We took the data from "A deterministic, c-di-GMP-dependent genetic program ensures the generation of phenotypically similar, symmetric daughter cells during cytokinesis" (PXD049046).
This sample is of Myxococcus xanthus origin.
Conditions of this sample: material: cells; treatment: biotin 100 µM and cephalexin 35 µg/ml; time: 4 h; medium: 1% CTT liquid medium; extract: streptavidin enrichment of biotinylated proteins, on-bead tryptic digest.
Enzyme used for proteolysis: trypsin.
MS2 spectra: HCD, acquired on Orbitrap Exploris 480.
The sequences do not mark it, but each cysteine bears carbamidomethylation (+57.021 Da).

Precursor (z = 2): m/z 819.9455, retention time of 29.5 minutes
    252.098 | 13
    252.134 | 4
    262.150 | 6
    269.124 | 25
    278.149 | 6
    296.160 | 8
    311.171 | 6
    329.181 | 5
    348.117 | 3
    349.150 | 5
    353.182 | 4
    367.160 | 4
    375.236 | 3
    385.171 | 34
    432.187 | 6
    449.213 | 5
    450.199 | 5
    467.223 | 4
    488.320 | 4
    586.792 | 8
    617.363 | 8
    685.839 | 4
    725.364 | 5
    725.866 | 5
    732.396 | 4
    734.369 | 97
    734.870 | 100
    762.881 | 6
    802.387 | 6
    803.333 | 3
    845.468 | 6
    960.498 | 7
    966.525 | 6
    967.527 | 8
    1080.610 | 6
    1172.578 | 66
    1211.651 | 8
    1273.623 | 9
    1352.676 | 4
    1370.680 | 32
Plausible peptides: no reliable match
Measured neutral mass: 1637.876 Da